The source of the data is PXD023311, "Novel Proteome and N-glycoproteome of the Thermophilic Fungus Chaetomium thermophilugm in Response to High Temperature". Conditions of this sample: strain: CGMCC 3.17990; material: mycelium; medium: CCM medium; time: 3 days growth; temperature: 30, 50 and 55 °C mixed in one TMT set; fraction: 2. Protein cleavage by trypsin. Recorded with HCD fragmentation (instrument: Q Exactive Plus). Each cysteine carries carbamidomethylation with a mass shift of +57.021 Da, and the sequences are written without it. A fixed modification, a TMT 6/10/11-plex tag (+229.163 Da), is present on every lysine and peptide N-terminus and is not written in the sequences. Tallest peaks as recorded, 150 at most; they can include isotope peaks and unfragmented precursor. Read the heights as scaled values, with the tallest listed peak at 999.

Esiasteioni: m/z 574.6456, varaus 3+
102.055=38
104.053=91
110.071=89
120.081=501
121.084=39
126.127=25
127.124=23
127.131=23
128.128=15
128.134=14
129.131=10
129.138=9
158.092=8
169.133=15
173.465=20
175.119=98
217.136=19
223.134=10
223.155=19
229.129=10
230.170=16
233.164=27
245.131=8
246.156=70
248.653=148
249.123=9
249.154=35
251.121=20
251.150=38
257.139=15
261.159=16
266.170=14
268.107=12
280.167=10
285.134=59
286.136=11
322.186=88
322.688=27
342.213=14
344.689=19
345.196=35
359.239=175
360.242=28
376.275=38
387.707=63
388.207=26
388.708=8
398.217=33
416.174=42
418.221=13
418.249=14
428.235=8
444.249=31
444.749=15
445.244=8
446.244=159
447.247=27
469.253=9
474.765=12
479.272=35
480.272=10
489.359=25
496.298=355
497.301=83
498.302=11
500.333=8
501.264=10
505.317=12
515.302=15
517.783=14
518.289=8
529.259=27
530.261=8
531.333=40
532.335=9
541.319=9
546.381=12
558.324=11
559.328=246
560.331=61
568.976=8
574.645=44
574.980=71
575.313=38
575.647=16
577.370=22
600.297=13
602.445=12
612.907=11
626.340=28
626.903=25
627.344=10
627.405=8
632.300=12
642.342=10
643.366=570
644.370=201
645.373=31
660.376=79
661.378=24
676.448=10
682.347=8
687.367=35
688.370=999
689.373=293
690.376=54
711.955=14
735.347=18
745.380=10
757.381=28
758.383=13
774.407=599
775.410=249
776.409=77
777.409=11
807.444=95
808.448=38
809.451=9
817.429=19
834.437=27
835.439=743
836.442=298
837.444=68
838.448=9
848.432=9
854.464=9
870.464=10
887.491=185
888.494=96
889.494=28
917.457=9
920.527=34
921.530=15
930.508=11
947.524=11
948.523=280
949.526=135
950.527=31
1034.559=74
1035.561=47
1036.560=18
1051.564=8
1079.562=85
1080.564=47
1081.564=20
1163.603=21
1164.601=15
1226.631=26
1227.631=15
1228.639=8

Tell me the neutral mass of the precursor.
Multiplying (m/z − 1.00728) by 3 gives a neutral mass of 1720.915 Da.

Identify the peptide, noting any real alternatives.
- DTLEFLMFHLAR: 99%

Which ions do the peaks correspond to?
175.119	y1
246.156	y2
359.239	y3
496.298	y4
248.653	y4++
643.366	y5
322.186	y5++
774.407	y6
387.707	y6++
887.491	y7
444.249	y7++
1034.559	y8
517.783	y8++
1163.603	y9
345.196	b1
446.244	b2
559.328	b3
688.370	b4
835.439	b5
948.523	b6
1079.562	b7
1226.631	b8
682.347	b9++
158.092	y1-NH3
229.129	y2-NH3
342.213	y3-NH3
479.272	y4-NH3
626.340	y5-NH3
757.381	y6-NH3
870.464	y7-NH3
428.235	b2-H2O
541.319	b3-H2O
817.429	b5-H2O
930.508	b6-H2O
418.249	a2
531.333	a3
660.376	a4
807.444	a5
920.527	a6
1051.564	a7
574.645	precursor+++
217.136	internal-LM-CO
223.155	internal-HL-CO
233.164	internal-FL-CO
245.131	internal-LM
251.150	internal-HL
257.139	internal-FH-CO
261.159	internal-FL
285.134	internal-FH
398.217	internal-FHL
416.174	internal-MFH
469.253	internal-FHLA
529.259	internal-LMFH
102.055	imm E
104.053	imm M
110.071	imm H
120.081	imm F
230.170	tag ion
126.127	reporter ion
127.124	reporter ion
127.131	reporter ion
128.128	reporter ion
128.134	reporter ion
129.131	reporter ion
129.138	reporter ion
121.084	imm F isotope
249.154	y4++ isotope
286.136	internal-FH isotope
322.688	y5++ isotope
360.242	y3 isotope
388.207	y6++ isotope
388.708	y6++ 2nd isotope
444.749	y7++ isotope
447.247	b2 isotope
480.272	y4-NH3 isotope
497.301	y4 isotope
498.302	y4 2nd isotope
518.289	y8++ isotope
530.261	internal-LMFH isotope
532.335	a3 isotope
560.331	b3 isotope
574.980	precursor+++ isotope
575.313	precursor+++ 2nd isotope
575.647	precursor+++ 3rd isotope
627.344	y5-NH3 isotope
644.370	y5 isotope
645.373	y5 2nd isotope
661.378	a4 isotope
689.373	b4 isotope
690.376	b4 2nd isotope
758.383	y6-NH3 isotope
775.410	y6 isotope
776.409	y6 2nd isotope
777.409	y6 3rd isotope
808.448	a5 isotope
809.451	a5 2nd isotope
836.442	b5 isotope
837.444	b5 2nd isotope
838.448	b5 3rd isotope
888.494	y7 isotope
889.494	y7 2nd isotope
921.530	a6 isotope
949.526	b6 isotope
950.527	b6 2nd isotope
1035.561	y8 isotope
1036.560	y8 2nd isotope
1080.564	b7 isotope
1081.564	b7 2nd isotope
1164.601	y9 isotope
1227.631	b8 isotope
1228.639	b8 2nd isotope

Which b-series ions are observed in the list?
b1, b2, b3, b4, b5, b6, b7, b8 and b9.

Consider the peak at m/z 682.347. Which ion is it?
At m/z 682.347: b9++, corresponding to the first 9 residues (DTLEFLMFH), charge 2+.

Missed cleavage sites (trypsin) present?
There are none.

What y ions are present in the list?
y1, y2, y3, y4, y5, y6, y7, y8 and y9.